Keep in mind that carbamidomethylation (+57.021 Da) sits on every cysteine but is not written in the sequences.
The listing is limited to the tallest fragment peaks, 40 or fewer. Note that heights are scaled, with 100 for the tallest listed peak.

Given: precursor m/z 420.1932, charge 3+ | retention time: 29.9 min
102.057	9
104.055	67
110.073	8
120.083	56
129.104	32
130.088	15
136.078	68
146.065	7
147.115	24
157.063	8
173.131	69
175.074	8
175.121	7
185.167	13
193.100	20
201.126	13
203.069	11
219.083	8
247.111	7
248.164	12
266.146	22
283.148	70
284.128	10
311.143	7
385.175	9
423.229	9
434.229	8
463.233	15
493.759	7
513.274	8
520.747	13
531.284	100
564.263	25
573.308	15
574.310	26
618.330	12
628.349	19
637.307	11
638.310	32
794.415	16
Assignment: MSDMNEKFEK 99%
Mods: none; Chemical formula: C52H83N13O19S2; Mass error: +16.5 ppm; Intensity explained: 32%; Residues the ladder does not order: N5-K7, F8-E9
Ion assignments:
  147.115 y1
  423.229 y3
  794.415 y6
  463.233 y7 2+
  520.747 y8 2+
  564.263 y9 2+
  219.083 b2
  129.104 y1-H2O
  130.088 y1-NH3
  102.057 imm E
  104.055 imm M
  120.083 imm F

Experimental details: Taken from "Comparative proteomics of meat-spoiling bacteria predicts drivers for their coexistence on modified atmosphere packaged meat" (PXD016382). The sample: material: bacterial cells; medium: meat simulation medium; time: exponential growth phase. Digested with trypsin. Instrument: Q Exactive HF-X, HCD.